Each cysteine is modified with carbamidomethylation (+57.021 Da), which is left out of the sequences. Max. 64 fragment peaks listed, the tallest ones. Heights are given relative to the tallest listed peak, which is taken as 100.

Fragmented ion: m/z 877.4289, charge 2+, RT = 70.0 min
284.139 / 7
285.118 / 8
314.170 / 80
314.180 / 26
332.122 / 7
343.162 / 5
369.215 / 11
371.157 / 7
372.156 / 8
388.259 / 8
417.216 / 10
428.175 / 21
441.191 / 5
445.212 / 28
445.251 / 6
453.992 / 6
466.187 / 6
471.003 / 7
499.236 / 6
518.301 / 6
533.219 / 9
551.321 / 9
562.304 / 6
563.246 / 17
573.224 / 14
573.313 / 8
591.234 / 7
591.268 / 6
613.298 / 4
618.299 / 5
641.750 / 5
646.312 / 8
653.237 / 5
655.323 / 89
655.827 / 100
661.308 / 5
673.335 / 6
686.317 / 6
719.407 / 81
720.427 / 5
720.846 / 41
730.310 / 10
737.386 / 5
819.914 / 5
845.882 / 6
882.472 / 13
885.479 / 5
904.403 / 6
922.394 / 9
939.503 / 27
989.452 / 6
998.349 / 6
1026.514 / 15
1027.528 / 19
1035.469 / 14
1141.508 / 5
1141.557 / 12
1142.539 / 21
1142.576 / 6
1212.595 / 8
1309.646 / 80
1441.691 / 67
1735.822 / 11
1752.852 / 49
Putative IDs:
1. LAEMPADSGYPAYLGAK (99%)
Precursor error: +2.3 ppm
Matched intensity: 58%
Protein match: V-type proton ATPase catalytic subunit A (vma1, P31406)
Taxon: Schizosaccharomyces pombe
Precursor neutral mass: 1752.843 Da
Order not fixed by the main ion series: L1-E3, P11-A12, L14-K17
Fragment matches:
284.139 / 7 ?
285.118 / 8 ?
314.170 / 80 b3
314.180 / 26 ?
332.122 / 7 ?
343.162 / 5 ?
369.215 / 11 ?
371.157 / 7 internal PADS
372.156 / 8 ?
388.259 / 8 y4
417.216 / 10 a4
428.175 / 21 internal PADSG
441.191 / 5 ?
445.212 / 28 b4
445.251 / 6 ?
453.992 / 6 ?
466.187 / 6 ?
471.003 / 7 ?
499.236 / 6 ?
518.301 / 6 ?
533.219 / 9 ?
551.321 / 9 y5
562.304 / 6 ?
563.246 / 17 ?
573.224 / 14 ?
573.313 / 8 ?
591.234 / 7 ?
591.268 / 6 ?
613.298 / 4 b6
618.299 / 5 ?
641.750 / 5 ?
646.312 / 8 y13-H2O++
653.237 / 5 ?
655.323 / 89 y13++
655.827 / 100 y13++ iso1
661.308 / 5 ?
673.335 / 6 ?
686.317 / 6 ?
719.407 / 81 y7
720.427 / 5 ?
720.846 / 41 y14++
730.310 / 10 ?
737.386 / 5 ?
819.914 / 5 ?
845.882 / 6 ?
882.472 / 13 y8
885.479 / 5 ?
904.403 / 6 ?
922.394 / 9 ?
939.503 / 27 y9
989.452 / 6 ?
998.349 / 6 ?
1026.514 / 15 y10
1027.528 / 19 ?
1035.469 / 14 ?
1141.508 / 5 ?
1141.557 / 12 y11
1142.539 / 21 ?
1142.576 / 6 ?
1212.595 / 8 y12
1309.646 / 80 y13
1441.691 / 67 ?
1735.822 / 11 ?
1752.852 / 49 ?

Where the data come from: Biological source: Schizosaccharomyces pombe 927. Sample details: material: mitochondria; extract: anti-cMyc immunoprecipitate. enzyme=trypsin. Spectra from timsTOF Pro.